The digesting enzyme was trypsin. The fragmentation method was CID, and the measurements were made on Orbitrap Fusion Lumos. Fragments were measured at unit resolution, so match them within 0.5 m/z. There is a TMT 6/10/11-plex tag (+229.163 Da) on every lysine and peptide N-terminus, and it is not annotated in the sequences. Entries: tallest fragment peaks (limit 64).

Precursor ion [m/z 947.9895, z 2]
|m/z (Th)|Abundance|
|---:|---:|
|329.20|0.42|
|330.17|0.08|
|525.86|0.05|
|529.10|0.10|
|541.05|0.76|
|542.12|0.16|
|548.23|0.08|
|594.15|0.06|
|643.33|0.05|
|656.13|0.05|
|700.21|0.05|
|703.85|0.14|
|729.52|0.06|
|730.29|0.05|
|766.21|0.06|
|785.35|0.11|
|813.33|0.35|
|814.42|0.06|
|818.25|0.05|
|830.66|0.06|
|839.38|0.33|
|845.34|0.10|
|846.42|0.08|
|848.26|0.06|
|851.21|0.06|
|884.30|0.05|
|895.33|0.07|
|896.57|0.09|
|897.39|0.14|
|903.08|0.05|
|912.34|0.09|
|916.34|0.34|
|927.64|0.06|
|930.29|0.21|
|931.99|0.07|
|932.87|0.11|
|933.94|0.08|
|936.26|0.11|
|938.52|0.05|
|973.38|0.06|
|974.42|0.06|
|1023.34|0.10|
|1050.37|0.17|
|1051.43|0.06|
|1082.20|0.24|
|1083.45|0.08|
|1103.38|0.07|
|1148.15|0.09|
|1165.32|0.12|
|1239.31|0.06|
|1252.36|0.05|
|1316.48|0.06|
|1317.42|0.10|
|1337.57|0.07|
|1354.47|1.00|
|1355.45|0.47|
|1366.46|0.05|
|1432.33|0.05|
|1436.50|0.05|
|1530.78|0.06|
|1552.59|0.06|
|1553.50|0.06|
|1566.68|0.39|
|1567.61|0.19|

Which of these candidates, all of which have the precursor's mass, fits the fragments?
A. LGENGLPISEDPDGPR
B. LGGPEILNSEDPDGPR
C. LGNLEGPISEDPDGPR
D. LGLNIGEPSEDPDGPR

Pick A, LGENGLPISEDPDGPR. Ion types: b and y; matched: 16 for A, 9 for B, 12 for C and 9 for D.

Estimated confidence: near certain
Peak assignments:
| m/z | ion |
|---|---|
| 329.20 | y3 |
| 529.10 | b3 |
| 541.05 | y5 |
| 542.12 | y5 M+1 |
| 643.33 | b4 |
| 656.13 | y6 |
| 700.21 | b5 |
| 785.35 | y7 or a6 |
| 813.33 | b6 |
| 814.42 | b6 M+1 |
| 1023.34 | b8 |
| 1082.20 | y10 |
| 1239.31 | b10 |
| 1252.36 | y12 |
| 1337.57 | b11-NH3 |
| 1354.47 | b11 |
| 1355.45 | b11 M+1 |
| 1366.46 | y13 |
| 1552.59 | y15 |
| 1553.50 | y15 M+1 |
| 1566.68 | b13 |
| 1567.61 | b13 M+1 |